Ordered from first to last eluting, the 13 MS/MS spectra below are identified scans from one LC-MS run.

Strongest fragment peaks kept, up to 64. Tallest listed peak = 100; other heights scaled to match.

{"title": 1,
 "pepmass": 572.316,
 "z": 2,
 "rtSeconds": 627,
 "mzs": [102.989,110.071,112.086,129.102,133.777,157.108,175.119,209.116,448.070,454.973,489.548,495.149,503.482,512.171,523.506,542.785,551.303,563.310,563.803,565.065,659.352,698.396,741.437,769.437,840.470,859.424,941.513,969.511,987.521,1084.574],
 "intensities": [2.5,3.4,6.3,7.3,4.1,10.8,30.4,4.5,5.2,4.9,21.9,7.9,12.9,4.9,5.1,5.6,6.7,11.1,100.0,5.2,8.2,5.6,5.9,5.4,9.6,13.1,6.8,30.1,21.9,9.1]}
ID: RKAEAAAAAER
How sure: very strong
Elemental formula: C46H82N18O16
Calculated monoisotopic mass: 1142.6156 Da
Bonds covered: 7 of 10
Precursor neutral mass: 1142.617 Da
Peaks accounted for: p-NH3++ at 563.803, y1+ at 175.119, b10+ at 969.511, y10+ at 987.521, y9+ at 859.424, p-H2O++ at 563.310, y1-H2O+ at 157.108, b9+ at 840.470, y7+ at 659.352, a10+ at 941.513, Imm-R-NH3 at 112.086, a8+ at 741.437, b7+ at 698.396, b8+ at 769.437

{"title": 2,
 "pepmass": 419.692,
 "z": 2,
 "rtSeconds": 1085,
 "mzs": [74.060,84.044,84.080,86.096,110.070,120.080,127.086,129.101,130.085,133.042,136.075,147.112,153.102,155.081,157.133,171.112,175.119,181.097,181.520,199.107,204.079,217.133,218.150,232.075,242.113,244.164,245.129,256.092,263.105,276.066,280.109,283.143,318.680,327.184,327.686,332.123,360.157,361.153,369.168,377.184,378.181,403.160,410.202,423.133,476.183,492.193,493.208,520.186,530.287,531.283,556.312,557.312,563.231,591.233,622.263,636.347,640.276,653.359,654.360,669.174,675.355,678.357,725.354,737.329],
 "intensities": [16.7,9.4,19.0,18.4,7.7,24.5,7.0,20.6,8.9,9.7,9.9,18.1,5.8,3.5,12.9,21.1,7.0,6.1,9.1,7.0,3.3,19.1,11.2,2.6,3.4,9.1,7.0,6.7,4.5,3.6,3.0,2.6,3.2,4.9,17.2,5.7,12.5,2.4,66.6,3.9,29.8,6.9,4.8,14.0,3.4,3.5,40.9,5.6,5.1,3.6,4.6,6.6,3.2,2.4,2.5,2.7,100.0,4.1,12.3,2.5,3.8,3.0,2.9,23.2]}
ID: TPFDC[Carbamidomethyl]AK
How sure: very strong
Elemental formula: C36H55N9O12S
Calculated monoisotopic mass: 837.3691 Da
Bonds covered: 6 of 6
Precursor neutral mass: 837.369 Da
Peaks accounted for: y5+ at 640.276, y6++ at 369.168, y4+ at 493.208, y3+ at 378.181, Imm-F at 120.080, y6+ at 737.329, a2+ at 171.112, y1-H2O+ at 129.101, int PF-CO at 217.133, Imm-K-NH3 at 84.080, y1+ at 147.112, a1+ at 74.060, int FDC[Carbamidomethyl] at 423.133, int PFD at 360.157, y2+ at 218.150, Imm-C(cam) at 133.042, y1-NH3+ at 130.085, int PF at 245.129, b2+ at 199.107, b2-H2O+ at 181.097, int PFDC[Carbamidomethyl] at 520.186, int DC[Carbamidomethyl] at 276.066, y4-NH3+ at 476.183, int C[Carbamidomethyl]A-CO at 204.079, int C[Carbamidomethyl]A at 232.075, y5-H2O+ at 622.263, y3-NH3+ at 361.153

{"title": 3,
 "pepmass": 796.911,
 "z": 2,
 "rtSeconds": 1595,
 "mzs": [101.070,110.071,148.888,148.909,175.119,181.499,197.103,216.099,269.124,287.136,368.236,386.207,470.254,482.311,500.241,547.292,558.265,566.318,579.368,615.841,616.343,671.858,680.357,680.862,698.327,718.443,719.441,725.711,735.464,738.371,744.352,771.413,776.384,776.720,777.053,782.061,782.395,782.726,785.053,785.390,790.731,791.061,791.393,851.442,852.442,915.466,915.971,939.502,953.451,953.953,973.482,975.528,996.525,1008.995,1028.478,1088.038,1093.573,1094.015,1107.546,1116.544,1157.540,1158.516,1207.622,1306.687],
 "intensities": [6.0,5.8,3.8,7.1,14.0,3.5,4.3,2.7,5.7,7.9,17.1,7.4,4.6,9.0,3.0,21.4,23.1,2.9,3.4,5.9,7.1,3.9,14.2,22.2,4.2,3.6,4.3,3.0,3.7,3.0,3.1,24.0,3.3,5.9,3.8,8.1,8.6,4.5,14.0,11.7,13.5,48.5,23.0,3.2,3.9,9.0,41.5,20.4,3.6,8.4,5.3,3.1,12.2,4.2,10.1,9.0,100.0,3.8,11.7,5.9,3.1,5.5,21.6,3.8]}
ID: ASQVNPGPAPGSVNAAR
How sure: strong
Elemental formula: C66H109N23O23
Calculated monoisotopic mass: 1591.8067 Da
Bonds covered: 7 of 16
Precursor neutral mass: 1591.807 Da
Peaks accounted for: y12+ at 1093.573, y8+ at 771.413, y13+ at 1207.622, y12++ at 547.292, y10+ at 939.502, y1+ at 175.119, y11+ at 996.525, b3+ at 287.136, b4+ at 386.207, Imm-Q at 101.070, b3-H2O+ at 269.124, y10++ at 470.254, y14+ at 1306.687

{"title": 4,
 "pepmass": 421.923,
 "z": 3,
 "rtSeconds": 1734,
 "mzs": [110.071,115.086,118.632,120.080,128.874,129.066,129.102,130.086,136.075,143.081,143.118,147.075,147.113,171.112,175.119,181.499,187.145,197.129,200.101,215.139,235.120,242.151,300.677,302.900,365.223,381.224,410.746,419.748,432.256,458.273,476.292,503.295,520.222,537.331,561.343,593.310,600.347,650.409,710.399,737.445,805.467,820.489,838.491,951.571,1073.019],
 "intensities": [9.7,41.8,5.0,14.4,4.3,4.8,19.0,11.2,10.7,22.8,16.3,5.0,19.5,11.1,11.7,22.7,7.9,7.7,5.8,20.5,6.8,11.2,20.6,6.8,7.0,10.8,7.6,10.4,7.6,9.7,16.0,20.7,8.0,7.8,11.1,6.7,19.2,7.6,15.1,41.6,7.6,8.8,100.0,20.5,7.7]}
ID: AAGLITSLRPHK
How sure: very strong
Elemental formula: C56H98N18O15
Calculated monoisotopic mass: 1262.7459 Da
Bonds covered: 9 of 11
Precursor neutral mass: 1262.747 Da
Peaks accounted for: y7+ at 838.491, a2+ at 115.086, y6+ at 737.445, b2+ at 143.081, int IT at 215.139, y8+ at 951.571, y1+ at 147.113, y1-H2O+ at 129.102, int GL-CO at 143.118, y8++ at 476.292, int AGL at 242.151, y1-NH3+ at 130.086, int GL at 171.112, y10++ at 561.343, y3+ at 381.224, y7++ at 419.748, int TSLR at 458.273, Imm-H at 110.071, int IT-CO at 187.145, y4+ at 537.331, int IT-H2O at 197.129, y7-H2O++ at 410.746, y5+ at 650.409, int PH at 235.120, b3+ at 200.101, int AG at 129.066

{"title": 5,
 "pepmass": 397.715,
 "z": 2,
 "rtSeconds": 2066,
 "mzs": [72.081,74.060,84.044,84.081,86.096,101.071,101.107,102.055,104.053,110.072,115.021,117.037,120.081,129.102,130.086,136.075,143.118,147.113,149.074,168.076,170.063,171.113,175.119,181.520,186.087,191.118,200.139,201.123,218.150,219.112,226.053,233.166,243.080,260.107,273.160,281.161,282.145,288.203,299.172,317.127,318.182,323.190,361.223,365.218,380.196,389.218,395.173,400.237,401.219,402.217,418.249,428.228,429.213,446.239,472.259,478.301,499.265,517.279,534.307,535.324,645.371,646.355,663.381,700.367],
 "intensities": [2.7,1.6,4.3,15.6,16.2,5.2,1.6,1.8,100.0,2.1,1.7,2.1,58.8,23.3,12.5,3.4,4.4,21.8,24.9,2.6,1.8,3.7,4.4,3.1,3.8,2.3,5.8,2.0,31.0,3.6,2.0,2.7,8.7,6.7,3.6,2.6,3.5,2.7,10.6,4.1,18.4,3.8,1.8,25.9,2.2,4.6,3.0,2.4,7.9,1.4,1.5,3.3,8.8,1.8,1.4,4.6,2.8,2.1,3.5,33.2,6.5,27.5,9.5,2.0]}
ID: MQGLFAK
How sure: very strong
Elemental formula: C36H59N9O9S
Calculated monoisotopic mass: 793.4156 Da
Bonds covered: 6 of 6
Precursor neutral mass: 793.415 Da
Peaks accounted for: Imm-M at 104.053, Imm-F at 120.081, y5+ at 535.324, y2+ at 218.150, y6-NH3+ at 646.355, y3+ at 365.218, y1-H2O+ at 129.102, y1+ at 147.113, int GLF at 318.182, Imm-L/I at 86.096, Imm-K-NH3 at 84.081, y1-NH3+ at 130.086, int QGL at 299.172, y6+ at 663.381, b2-NH3+ at 243.080, b2+ at 260.107, y2-H2O+ at 200.139, Imm-Q at 101.071, int GLFA at 389.218, y4+ at 478.301, int GL-CO at 143.118, Imm-Q-NH3 at 84.044, b3+ at 317.127, int QG at 186.087, int GL at 171.113, int FA at 219.112, int FA-CO at 191.118, y2-NH3+ at 201.123, int QGLF at 446.239, Imm-K at 101.107

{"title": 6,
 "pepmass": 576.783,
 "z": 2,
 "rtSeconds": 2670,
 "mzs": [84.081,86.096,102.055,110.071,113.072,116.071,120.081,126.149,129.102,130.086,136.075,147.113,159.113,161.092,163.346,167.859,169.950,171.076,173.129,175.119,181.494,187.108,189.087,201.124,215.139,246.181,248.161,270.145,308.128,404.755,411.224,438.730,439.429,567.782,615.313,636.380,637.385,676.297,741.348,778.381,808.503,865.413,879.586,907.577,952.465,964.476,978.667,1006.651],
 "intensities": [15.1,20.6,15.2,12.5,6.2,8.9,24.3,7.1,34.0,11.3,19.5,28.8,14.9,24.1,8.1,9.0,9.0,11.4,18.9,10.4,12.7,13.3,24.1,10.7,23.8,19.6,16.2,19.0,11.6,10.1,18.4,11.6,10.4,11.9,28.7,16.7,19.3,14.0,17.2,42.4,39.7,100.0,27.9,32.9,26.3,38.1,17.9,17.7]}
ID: TSVSYGFYTK
How sure: very strong
Elemental formula: C54H77N11O17
Calculated monoisotopic mass: 1151.5499 Da
Bonds covered: 7 of 9
Precursor neutral mass: 1151.551 Da
Peaks accounted for: y7+ at 865.413, y6+ at 778.381, y8+ at 964.476, y1-H2O+ at 129.102, y1+ at 147.113, y5+ at 615.313, Imm-F at 120.081, b2+ at 189.087, a2+ at 161.092, Imm-Y at 136.075, b3-H2O+ at 270.145, y3+ at 411.224, y2+ at 248.161, Imm-K-NH3 at 84.081, int SV-CO at 159.113, int SV at 187.108, p-H2O++ at 567.782, b2-H2O+ at 171.076, y1-NH3+ at 130.086

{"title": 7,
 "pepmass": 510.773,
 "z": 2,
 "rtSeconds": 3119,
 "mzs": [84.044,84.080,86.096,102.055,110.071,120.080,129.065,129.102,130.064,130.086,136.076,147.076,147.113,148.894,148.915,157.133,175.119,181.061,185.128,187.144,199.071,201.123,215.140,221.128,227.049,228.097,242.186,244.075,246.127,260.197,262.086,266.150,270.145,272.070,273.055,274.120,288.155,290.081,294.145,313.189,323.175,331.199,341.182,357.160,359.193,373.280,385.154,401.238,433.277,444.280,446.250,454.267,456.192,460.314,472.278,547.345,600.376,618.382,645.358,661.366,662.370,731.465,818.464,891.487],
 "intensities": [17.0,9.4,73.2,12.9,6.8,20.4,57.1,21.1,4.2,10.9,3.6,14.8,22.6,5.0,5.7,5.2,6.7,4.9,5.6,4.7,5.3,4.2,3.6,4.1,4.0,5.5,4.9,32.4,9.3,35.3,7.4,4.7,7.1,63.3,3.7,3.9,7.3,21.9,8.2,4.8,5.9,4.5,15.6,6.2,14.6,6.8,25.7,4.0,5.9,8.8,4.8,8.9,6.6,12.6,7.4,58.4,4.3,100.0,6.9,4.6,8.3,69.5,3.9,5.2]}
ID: EC[Carbamidomethyl]LASSILK
How sure: very strong
Elemental formula: C43H77N11O15S
Calculated monoisotopic mass: 1019.5321 Da
Bonds covered: 8 of 8
Precursor neutral mass: 1019.531 Da
Peaks accounted for: y6+ at 618.382, Imm-L/I at 86.096, y7+ at 731.465, b2-H2O+ at 272.070, y5+ at 547.345, y2+ at 260.197, b3-H2O+ at 385.154, y1+ at 147.113, b2+ at 290.081, y1-H2O+ at 129.102, Imm-E-H2O at 84.044, int LASS at 359.193, a1+ at 102.055, y4+ at 460.314, y1-NH3+ at 130.086, Imm-K-NH3 at 84.080, int C[Carbamidomethyl]L-CO at 246.127, a2+ at 262.086, int SSI at 288.155, int SSI-H2O at 270.145, y3+ at 373.280, b4-H2O+ at 456.192, int LA at 185.128, int LA-CO at 157.133, y2-H2O+ at 242.186, y8++ at 446.250, y6-H2O+ at 600.376, int SI at 201.123, int SSIL at 401.238, int C[Carbamidomethyl]L at 274.120

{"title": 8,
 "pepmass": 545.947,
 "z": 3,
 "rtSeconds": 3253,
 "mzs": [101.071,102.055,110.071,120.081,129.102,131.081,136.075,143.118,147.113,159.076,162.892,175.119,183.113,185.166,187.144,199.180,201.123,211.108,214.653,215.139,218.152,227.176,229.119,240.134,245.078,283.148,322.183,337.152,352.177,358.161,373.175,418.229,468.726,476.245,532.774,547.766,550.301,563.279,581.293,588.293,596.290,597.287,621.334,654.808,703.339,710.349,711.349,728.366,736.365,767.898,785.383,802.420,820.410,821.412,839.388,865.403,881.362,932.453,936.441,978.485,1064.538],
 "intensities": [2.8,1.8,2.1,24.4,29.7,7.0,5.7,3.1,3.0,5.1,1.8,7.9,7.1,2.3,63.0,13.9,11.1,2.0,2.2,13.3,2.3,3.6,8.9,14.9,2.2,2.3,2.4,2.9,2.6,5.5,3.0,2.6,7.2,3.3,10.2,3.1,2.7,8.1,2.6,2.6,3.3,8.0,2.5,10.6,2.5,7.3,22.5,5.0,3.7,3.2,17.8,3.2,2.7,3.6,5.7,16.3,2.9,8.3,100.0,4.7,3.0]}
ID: TLLDEKPEFSTAER
How sure: very strong
Elemental formula: C71H114N18O26
Calculated monoisotopic mass: 1634.8152 Da
Bonds covered: 10 of 13
Precursor neutral mass: 1634.819 Da
Peaks accounted for: y8+ at 936.441, a2+ at 187.144, Imm-F at 120.081, y12++ at 711.349, b2+ at 215.139, int LD-CO at 201.123, y11++ at 654.808, y9++ at 532.774, int LD at 229.119, y5+ at 563.279, y1+ at 175.119, y6+ at 710.349, y8++ at 468.726, y7+ at 839.388, int LDE at 358.161, y4+ at 476.245, y13++ at 767.898, y9+ at 1064.538, y10-H2O++ at 588.293, int DE at 245.078, Imm-E at 102.055
Probably co-isolated: LLEDAANFAK, charge 2, m/z 546.29; its peaks: y1+ at 147.113, y2+ at 218.152, b2+ at 227.176, y5+ at 550.301, y6+ at 621.334, y7+ at 736.365, y8+ at 865.403, y9+ at 978.485

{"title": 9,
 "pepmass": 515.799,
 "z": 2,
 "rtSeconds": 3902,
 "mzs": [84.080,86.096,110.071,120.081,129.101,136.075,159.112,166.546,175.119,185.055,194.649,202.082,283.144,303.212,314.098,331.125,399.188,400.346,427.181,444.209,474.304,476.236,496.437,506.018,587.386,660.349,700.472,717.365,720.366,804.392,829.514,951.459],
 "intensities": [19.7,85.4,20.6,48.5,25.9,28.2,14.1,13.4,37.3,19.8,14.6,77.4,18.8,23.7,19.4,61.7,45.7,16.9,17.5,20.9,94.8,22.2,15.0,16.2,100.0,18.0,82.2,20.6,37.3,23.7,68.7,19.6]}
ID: SNELISVLR
How sure: very strong
Elemental formula: C44H79N13O15
Calculated monoisotopic mass: 1029.5819 Da
Bonds covered: 5 of 8
Precursor neutral mass: 1029.583 Da
Peaks accounted for: y5+ at 587.386, y4+ at 474.304, Imm-L/I at 86.096, y6+ at 700.472, b2+ at 202.082, y7+ at 829.514, b3+ at 331.125, y1+ at 175.119, b4+ at 444.209, b2-NH3+ at 185.055, b3-NH3+ at 314.098, b4-NH3+ at 427.181

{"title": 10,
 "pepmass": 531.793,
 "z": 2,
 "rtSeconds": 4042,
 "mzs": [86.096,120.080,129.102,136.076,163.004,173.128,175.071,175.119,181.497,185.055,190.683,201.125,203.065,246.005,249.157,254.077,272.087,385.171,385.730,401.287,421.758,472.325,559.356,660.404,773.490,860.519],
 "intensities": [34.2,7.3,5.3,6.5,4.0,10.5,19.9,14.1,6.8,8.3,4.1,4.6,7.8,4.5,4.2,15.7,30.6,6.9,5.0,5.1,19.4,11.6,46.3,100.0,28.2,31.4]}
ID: DSSLTSALLR
How sure: very strong
Elemental formula: C44H79N13O17
Calculated monoisotopic mass: 1061.5717 Da
Bonds covered: 7 of 9
Precursor neutral mass: 1061.571 Da
Peaks accounted for: y6+ at 660.404, y5+ at 559.356, Imm-L/I at 86.096, y8+ at 860.519, b3-H2O+ at 272.087, y7+ at 773.490, a2+ at 175.071, y8-H2O++ at 421.758, y1+ at 175.119, y4+ at 472.325, int SL-CO at 173.128, b2-H2O+ at 185.055, b2+ at 203.065, b4-H2O+ at 385.171, y3+ at 401.287, int SL at 201.125

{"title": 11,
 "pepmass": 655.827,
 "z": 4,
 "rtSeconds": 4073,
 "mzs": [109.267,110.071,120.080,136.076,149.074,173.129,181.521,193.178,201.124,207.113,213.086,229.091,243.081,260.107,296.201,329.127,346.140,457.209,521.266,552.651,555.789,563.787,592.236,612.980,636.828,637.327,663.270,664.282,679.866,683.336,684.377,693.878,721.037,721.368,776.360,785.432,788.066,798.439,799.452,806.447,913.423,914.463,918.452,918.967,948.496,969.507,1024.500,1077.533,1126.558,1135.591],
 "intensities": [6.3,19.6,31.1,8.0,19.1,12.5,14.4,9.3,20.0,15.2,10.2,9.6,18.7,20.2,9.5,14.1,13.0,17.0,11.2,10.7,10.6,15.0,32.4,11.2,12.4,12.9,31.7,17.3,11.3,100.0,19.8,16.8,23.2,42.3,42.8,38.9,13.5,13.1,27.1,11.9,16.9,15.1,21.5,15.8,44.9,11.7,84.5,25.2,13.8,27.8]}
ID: MQSLLPDATGGRPVAAAAHLAPC[Carbamidomethyl]C[Carbamidomethyl]R
How sure: strong
Elemental formula: C109H182N36O33S3
Calculated monoisotopic mass: 2619.2832 Da
Bonds covered: 8 of 24
Precursor neutral mass: 2619.279 Da
Peaks accounted for: y20+++ at 683.336, y20++ at 1024.500, y6+ at 776.360, y21+++ M+1 at 721.368, y4+ at 592.236, y5+ at 663.270, y21+++ at 721.037, y18++ at 918.452, b2+ at 260.107, int SL at 201.124, Imm-H at 110.071, b2-NH3+ at 243.081, y7++ at 457.209, y7+ at 913.423, b19-NH3++ at 914.463, b3-H2O+ at 329.127, int SL-CO at 173.129, int PD at 213.086

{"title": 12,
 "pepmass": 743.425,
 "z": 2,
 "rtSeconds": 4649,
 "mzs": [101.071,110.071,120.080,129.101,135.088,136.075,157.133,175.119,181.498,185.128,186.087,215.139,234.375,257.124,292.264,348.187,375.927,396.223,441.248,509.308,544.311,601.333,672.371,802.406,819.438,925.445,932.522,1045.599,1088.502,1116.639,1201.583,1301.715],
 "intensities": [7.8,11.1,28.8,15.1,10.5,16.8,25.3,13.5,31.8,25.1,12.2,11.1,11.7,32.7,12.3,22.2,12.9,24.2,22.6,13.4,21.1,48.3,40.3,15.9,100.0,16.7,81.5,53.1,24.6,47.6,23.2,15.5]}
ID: LAGQALLFAGPVGSGK
How sure: very strong
Elemental formula: C68H112N18O19
Calculated monoisotopic mass: 1484.8351 Da
Bonds covered: 9 of 15
Precursor neutral mass: 1484.835 Da
Peaks accounted for: y9+ at 819.438, y10+ at 932.522, y11+ at 1045.599, y7+ at 601.333, y12+ at 1116.639, y8+ at 672.371, int AGQ at 257.124, Imm-F at 120.080, a2+ at 157.133, b2+ at 185.128, b5+ at 441.248, y4+ at 348.187, y6+ at 544.311, y9-NH3+ at 802.406, y14+ at 1301.715, y1-H2O+ at 129.101, int GQ at 186.087, Imm-Q at 101.071

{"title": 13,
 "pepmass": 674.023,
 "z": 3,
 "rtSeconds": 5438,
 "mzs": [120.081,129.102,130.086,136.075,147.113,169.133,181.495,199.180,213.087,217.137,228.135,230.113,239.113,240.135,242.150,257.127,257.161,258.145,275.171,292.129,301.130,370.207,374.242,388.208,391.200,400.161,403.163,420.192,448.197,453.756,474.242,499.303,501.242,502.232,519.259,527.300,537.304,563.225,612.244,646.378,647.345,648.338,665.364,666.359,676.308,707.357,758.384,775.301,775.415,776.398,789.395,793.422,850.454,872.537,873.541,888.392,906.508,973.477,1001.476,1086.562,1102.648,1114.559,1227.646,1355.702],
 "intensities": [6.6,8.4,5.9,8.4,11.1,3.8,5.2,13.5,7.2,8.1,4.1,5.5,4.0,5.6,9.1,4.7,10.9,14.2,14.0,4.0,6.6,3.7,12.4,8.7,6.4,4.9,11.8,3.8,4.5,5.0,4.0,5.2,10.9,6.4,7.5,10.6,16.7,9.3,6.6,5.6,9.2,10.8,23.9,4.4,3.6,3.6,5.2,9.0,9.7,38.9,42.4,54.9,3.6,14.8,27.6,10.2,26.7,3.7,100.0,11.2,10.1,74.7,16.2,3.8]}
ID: LIYHFDPDIIQQYVQK
How sure: very strong
Elemental formula: C96H142N22O26
Calculated monoisotopic mass: 2019.0466 Da
Bonds covered: 10 of 15
Precursor neutral mass: 2019.047 Da
Peaks accounted for: b8+ at 1001.476, b9+ at 1114.559, y6+ at 793.422, b6+ at 789.395, y6-NH3+ at 776.398, y7+ at 906.508, y5+ at 665.364, y4+ at 537.304, b10+ at 1227.646, y2-NH3+ at 258.145, y2+ at 275.171, a2+ at 199.180, y3+ at 374.242, a9+ at 1086.562, y1+ at 147.113, y2-H2O+ at 257.161, b8++ at 501.242, y5-NH3+ at 648.338, b4+ at 527.300, int YHFD at 563.225, int IQ at 242.150, y1-H2O+ at 129.102, Imm-Y at 136.075, int QQYV at 519.259, int DP at 213.087, Imm-F at 120.081, int YH at 301.130, int QYV at 391.200, y1-NH3+ at 130.086, a4+ at 499.303, y7++ at 453.756, int HFD at 400.161, int QQ at 257.127, int YHF at 448.197, int VQ at 228.135, int QY at 292.129, b11+ at 1355.702, int QQY at 420.192, a8+ at 973.477, int IQQ at 370.207

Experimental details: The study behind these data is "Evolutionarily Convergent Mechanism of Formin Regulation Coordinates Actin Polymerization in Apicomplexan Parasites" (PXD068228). The material is from Toxoplasma gondii ME49. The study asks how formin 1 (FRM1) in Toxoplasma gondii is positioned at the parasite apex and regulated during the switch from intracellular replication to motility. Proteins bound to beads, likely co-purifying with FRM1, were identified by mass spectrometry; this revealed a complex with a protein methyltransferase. Sample conditions: strain: ME49; extract: in-gel tryptic digest. The protease used was trypsin. What were the spectra measured on? Orbitrap Eclipse.